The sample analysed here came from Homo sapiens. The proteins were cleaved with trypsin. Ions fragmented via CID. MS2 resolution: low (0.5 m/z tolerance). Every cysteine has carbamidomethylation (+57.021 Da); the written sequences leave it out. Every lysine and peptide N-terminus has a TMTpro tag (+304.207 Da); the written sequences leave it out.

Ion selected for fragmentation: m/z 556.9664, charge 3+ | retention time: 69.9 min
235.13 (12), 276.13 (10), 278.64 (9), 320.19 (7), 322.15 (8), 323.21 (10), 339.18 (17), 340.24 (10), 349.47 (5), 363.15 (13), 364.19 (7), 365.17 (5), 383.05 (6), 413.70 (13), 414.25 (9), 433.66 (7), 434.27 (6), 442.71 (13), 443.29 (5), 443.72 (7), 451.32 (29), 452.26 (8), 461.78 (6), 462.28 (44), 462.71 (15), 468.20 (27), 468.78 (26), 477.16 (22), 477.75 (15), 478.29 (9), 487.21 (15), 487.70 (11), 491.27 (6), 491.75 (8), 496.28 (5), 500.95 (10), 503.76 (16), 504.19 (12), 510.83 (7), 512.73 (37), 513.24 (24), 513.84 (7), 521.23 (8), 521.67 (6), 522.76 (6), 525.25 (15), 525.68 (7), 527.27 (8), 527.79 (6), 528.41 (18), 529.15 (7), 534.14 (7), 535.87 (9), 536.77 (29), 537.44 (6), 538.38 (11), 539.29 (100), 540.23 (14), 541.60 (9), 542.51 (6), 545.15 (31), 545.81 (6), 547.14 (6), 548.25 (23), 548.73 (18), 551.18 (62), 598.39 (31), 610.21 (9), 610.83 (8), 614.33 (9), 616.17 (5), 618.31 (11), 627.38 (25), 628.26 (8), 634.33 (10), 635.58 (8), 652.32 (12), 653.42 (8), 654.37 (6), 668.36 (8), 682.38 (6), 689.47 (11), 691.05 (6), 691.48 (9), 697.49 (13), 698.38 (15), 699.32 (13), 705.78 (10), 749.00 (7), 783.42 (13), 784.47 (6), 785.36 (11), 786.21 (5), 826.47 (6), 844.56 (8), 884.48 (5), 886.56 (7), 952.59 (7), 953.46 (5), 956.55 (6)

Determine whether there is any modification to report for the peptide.
No.

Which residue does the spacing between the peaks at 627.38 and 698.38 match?
Observed difference: 71.00. Matching residue: alanine (A). Residue mass: 71.04.

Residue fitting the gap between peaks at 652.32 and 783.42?
That is a gap of 131.10, so it matches methionine (M) (residue mass 131.04).

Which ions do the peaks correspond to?
322.15 [y2 +FR], 627.38 [y5 +APH], 698.38 [y6 +A], 785.36 [y7 +S], 886.56 [y8 +T], 652.32 [b3 +FIS], 783.42 [b4 +M], 884.48 [b5 +T], 539.29 [y4-NH3], 634.33 [b3-H2O], 512.73 [b7-H2O++], 537.44 [a2], 551.18 [precursor-H2O+++], 540.23 [y4-NH3 M+1], 628.26 [y5 M+1], 784.47 [b4 M+1], 786.21 [y7 M+1]

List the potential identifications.
FISMTSAAPHFR
How sure: 99%
Runners-up: none close

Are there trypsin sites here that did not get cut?
No missed sites.

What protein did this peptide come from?
EEF1A lysine methyltransferase 4 (EEF1AKMT4, P0DPD7), residues 171 to 182.

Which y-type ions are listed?
y2, y5, y6, y7 and y8.

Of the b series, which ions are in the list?
b3, b4 and b5.